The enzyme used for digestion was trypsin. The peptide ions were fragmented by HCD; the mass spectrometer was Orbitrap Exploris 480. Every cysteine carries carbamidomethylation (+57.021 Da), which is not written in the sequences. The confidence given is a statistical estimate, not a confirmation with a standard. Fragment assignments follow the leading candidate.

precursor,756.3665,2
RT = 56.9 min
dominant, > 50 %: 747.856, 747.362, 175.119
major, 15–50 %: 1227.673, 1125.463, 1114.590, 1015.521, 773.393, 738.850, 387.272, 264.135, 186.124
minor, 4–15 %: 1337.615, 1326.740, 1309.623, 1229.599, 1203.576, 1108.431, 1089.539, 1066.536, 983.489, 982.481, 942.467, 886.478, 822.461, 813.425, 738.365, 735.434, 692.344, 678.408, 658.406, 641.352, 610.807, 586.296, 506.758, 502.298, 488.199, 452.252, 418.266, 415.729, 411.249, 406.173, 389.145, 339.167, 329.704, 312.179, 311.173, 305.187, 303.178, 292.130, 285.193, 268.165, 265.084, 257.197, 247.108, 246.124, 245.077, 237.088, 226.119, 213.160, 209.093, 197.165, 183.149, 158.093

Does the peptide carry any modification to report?
No, none.

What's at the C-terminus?
R = arginine.

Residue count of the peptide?
Residues: 12.

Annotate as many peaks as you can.
y(1)-NH3 at 158.093, y(1) at 175.119, int(LV) at 213.160, a(2) at 264.135, b(2) at 292.130, y(3) at 387.272, b(3)-NH3 at 389.145, b(3) at 406.173, y(7)++ at 415.729, y(4) at 502.298, y(10)++ at 610.807, y(5) at 658.406, y(11)++ at 692.344, prec-H2O++ at 747.362, prec-NH3++ at 747.856, y(7)-NH3 at 813.425, y(8)-NH3 at 942.467, y(9)-NH3 at 1089.539, b(9)-NH3 at 1108.431, b(9) at 1125.463, y(10)-NH3 at 1203.576, a(11) at 1309.623, b(11) at 1337.615

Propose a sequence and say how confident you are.
1) QYNFEGDRDLVR 0.99

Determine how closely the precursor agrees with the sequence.
theoretical_mz=756.3655; error=+1.3 ppm.

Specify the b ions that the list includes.
b2, b3, b9 and b11.

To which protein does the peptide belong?
Beta-galactosidase (100302607, A0A8R2R023), residues 111 to 122 (shared; other genes: 1).